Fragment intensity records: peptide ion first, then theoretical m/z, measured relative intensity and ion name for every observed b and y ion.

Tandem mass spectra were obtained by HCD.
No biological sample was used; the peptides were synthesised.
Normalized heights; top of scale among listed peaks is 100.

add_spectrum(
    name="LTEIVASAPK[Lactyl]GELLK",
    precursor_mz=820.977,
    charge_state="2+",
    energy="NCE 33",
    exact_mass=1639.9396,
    peakList=[(856.514, 100, "y7"), (1085.620, 80, "y10"), (344.182, 59, "b3"), (1184.688, 57, "y11"), (1014.583, 55, "y9"), (927.551, 32, "y8"), (215.139, 26, "b2"), (559.345, 19, "y5"), (457.266, 18, "b4"), (147.113, 9, "y1"), (1297.773, 8, "y12"), (373.281, 6, "y3"), (260.197, 5, "y2"), (1426.815, 4, "y13"), (556.334, 3, "b5"), (759.461, 3, "y6"), (428.761, 3, "y7²⁺"), (502.324, 3, "y4"), (627.371, 2, "b6")]
)

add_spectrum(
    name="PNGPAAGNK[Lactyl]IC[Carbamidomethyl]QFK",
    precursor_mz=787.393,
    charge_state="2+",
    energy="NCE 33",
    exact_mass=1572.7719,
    peakList=[(147.113, 100, "y1"), (212.103, 88, "b2"), (269.124, 53, "b3"), (294.181, 45, "y2"), (681.845, 43, "y12²⁺"), (1066.535, 42, "y8"), (1362.683, 41, "y12"), (576.777, 31, "b11²⁺"), (679.316, 30, "b8"), (366.177, 24, "b4"), (422.240, 20, "y3"), (992.516, 20, "b10"), (508.251, 20, "b6"), (879.432, 20, "b9"), (440.220, 12, "b9²⁺")]
)

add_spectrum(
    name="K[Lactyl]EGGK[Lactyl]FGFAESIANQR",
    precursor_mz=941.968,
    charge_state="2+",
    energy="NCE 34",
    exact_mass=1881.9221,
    peakList=[(1092.543, 100, "y10"), (1239.612, 84, "y11"), (888.453, 44, "y8"), (1553.771, 41, "y14"), (488.258, 29, "y4"), (688.374, 28, "y6"), (330.166, 27, "b2"), (1035.522, 26, "y9"), (817.416, 21, "y7"), (175.119, 18, "y1"), (444.209, 16, "b4"), (417.220, 14, "y3"), (1439.728, 14, "y12"), (387.187, 12, "b3"), (1496.749, 11, "y13"), (303.178, 10, "y2"), (601.342, 10, "y5"), (1682.813, 8, "y15"), (644.325, 7, "b5"), (848.415, 4, "b7"), (791.393, 2, "b6"), (720.367, 2, "y12²⁺")]
)

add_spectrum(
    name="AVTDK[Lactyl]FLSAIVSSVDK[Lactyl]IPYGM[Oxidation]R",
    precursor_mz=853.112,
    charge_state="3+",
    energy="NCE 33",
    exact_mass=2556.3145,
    peakList=[(639.292, 100, "y5"), (1067.519, 23, "y8"), (1005.525, 19, "b9"), (752.376, 15, "y6"), (1118.591, 14, "b20²⁺"), (1118.609, 14, "b10"), (847.456, 11, "b7"), (320.150, 10, "y5²⁺"), (734.372, 10, "b6"), (952.492, 9, "y7"), (1340.651, 8, "y11"), (934.488, 6, "b8"), (171.113, 6, "b2"), (379.176, 6, "y3"), (587.304, 6, "b5"), (542.239, 6, "y4"), (1166.587, 5, "y9"), (175.119, 5, "y1"), (272.160, 5, "b3"), (1217.678, 5, "b11"), (1253.620, 4, "y10"), (1439.720, 3, "y12"), (559.808, 3, "b10²⁺"), (503.266, 2, "b9²⁺"), (387.187, 2, "b4"), (609.342, 2, "b11²⁺"), (376.692, 2, "y6²⁺"), (1304.710, 1, "b12"), (1605.837, 1, "b15"), (322.154, 1, "y2"), (534.263, 1, "y8²⁺"), (467.748, 1, "b8²⁺"), (903.480, 1, "b16²⁺"), (424.232, 1, "b7²⁺")]
)

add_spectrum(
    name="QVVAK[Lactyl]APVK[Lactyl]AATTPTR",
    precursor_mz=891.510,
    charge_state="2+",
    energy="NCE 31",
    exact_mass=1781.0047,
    peakList=[(1113.626, 100, "y10"), (1184.663, 46, "y11"), (228.134, 38, "b2"), (804.454, 22, "b15²⁺"), (1455.817, 22, "y13"), (327.203, 19, "b3"), (373.219, 14, "y3"), (398.240, 13, "b4"), (557.317, 11, "y10²⁺"), (1554.885, 10, "y14"), (717.389, 10, "y7"), (598.356, 9, "b5"), (1384.779, 9, "y12"), (474.267, 8, "y4"), (917.505, 7, "y8"), (646.352, 6, "y6"), (669.393, 6, "b6"), (175.119, 5, "y1"), (575.315, 5, "y5"), (1016.573, 2, "y9"), (459.256, 2, "y8²⁺"), (705.404, 1, "b13²⁺"), (592.835, 1, "y11²⁺"), (827.480, 1, "y15²⁺"), (766.446, 1, "b7"), (1308.752, 1, "b12")]
)

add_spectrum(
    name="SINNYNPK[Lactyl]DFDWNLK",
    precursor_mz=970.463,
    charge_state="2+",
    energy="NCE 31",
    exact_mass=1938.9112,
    peakList=[(1234.610, 100, "y9"), (201.123, 49, "b2"), (560.319, 31, "y4"), (592.273, 27, "b5"), (822.414, 27, "y6"), (1348.653, 27, "y10"), (315.166, 24, "b3"), (429.209, 23, "b4"), (937.441, 22, "y7"), (147.113, 20, "y1"), (617.809, 18, "y9²⁺"), (374.240, 14, "y3"), (260.197, 11, "y2"), (1511.717, 11, "y11"), (1137.557, 9, "y8"), (706.315, 8, "b6"), (756.362, 7, "y11²⁺"), (674.830, 3, "y10²⁺"), (1003.484, 2, "b8"), (1625.759, 2, "y12"), (870.405, 1, "y13²⁺"), (1793.813, 1, "b14"), (1265.580, 1, "b10")]
)

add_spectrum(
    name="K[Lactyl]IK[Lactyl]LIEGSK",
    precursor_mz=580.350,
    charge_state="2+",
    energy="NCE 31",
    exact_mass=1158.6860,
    peakList=[(846.493, 100, "y7"), (646.377, 38, "y6"), (314.207, 35, "b2"), (420.209, 30, "y4"), (291.166, 26, "y3"), (514.324, 26, "b3"), (533.293, 26, "y5"), (959.577, 20, "y8"), (147.113, 18, "y1"), (627.408, 9, "b4"), (234.145, 7, "y2"), (480.292, 4, "y8²⁺"), (740.492, 4, "b5"), (423.750, 3, "y7²⁺"), (1013.588, 1, "b8"), (926.556, 1, "b7"), (869.534, 1, "b6"), (370.749, 1, "b5²⁺")]
)

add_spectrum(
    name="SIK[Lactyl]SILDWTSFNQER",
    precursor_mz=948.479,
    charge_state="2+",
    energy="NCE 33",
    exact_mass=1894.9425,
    peakList=[(1295.601, 100, "y10"), (1067.490, 79, "y8"), (1182.517, 77, "y9"), (401.239, 54, "b3"), (1495.718, 50, "y12"), (881.411, 43, "y7"), (780.363, 32, "y6"), (175.119, 26, "y1"), (1408.686, 22, "y11"), (201.123, 15, "b2"), (488.271, 13, "b4"), (693.331, 12, "y5"), (546.263, 11, "y4"), (1695.834, 7, "y13"), (304.162, 5, "y2"), (432.220, 5, "y3"), (601.356, 2, "b5")]
)